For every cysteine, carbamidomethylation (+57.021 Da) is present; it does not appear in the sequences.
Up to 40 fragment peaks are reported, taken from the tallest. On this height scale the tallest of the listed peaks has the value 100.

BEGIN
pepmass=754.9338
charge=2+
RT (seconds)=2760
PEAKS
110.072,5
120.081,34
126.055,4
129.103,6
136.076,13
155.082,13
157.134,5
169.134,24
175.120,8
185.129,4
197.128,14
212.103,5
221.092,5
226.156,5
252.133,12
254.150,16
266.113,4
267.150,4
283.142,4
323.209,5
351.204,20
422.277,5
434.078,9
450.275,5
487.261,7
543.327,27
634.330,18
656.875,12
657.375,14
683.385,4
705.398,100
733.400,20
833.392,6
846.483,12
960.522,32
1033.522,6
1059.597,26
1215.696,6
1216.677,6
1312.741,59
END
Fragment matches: immonium F 120.081, internal PG 155.082, a2 169.134, y1 175.120, b2 197.128, internal PPG 252.133, internal PGV 254.150, a4 323.209, b4 351.204, a5 422.277, b5 450.275, y5 487.261, y6 634.330, y13(2+) 656.875, y13(2+) M+1 657.375, y14(2+) 705.398, y7 733.400, y8 846.483, y9 960.522, y10 1059.597, y12 1215.696, y13 1312.741
Peptide call: VPPGVVNIVFGTGPR
Confidence: 99%
Modifications: none; Formula: C70H113N19O18; Share of listed intensity explained: 79%; Species: Homo sapiens; Neutral mass: 1507.853 Da

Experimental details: Sample species: Homo sapiens. How were the ions fragmented? By HCD.